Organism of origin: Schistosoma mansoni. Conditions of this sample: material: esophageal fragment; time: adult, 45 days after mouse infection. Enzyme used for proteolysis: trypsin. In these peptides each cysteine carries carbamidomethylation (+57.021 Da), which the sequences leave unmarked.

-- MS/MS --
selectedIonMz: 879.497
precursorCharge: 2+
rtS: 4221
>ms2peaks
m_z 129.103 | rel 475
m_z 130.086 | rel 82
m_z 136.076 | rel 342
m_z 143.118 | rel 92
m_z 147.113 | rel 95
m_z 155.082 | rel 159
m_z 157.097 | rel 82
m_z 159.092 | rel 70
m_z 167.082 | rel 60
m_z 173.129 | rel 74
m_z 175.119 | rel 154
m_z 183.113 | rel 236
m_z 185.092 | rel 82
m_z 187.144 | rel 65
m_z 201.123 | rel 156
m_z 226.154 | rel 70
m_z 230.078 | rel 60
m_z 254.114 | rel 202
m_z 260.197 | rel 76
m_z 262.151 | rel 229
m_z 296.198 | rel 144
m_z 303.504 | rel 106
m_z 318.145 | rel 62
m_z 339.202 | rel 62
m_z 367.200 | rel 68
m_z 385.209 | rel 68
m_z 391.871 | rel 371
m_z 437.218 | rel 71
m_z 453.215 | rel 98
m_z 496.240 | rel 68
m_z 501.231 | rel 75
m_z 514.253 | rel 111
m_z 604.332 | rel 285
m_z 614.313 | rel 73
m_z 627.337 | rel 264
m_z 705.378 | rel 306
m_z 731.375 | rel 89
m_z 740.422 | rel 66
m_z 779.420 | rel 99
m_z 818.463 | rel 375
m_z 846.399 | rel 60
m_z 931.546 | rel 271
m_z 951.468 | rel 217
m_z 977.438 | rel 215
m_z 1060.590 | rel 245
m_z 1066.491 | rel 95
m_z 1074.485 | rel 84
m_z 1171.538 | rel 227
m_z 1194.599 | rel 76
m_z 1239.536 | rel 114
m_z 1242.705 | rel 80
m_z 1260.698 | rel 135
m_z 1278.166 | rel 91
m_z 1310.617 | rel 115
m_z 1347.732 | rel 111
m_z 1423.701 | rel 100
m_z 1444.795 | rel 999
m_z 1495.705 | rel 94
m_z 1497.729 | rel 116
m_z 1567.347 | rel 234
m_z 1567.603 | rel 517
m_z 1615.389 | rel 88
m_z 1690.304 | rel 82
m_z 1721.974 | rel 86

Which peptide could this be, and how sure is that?
VTIPSSLEILTGATDIK [near certain]

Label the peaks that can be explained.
[(1444.795, "y14"), (129.103, "y1-H2O"), (818.463, "y8"), (705.378, "y7"), (604.332, "y6"), (931.546, "y9"), (627.337, "int PSSLEI"), (1060.590, "y10"), (183.113, "b2-H2O"), (201.123, "b2"), (296.198, "b3-H2O"), (1260.698, "y12"), (1347.732, "y13"), (514.253, "int PSSLE"), (147.113, "y1"), (130.086, "y1-NH3"), (1242.705, "y12-H2O"), (260.197, "y2"), (173.129, "a2"), (385.209, "int IPSS")]

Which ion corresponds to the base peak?
The m/z 1444.795 peak is y14, meaning the last 14 residues (PSSLEILTGATDIK), charge 1+.

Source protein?
Subfamily M3A non-peptidase homologue (M03 family) (A0A3Q0KT12), residues 274 to 290.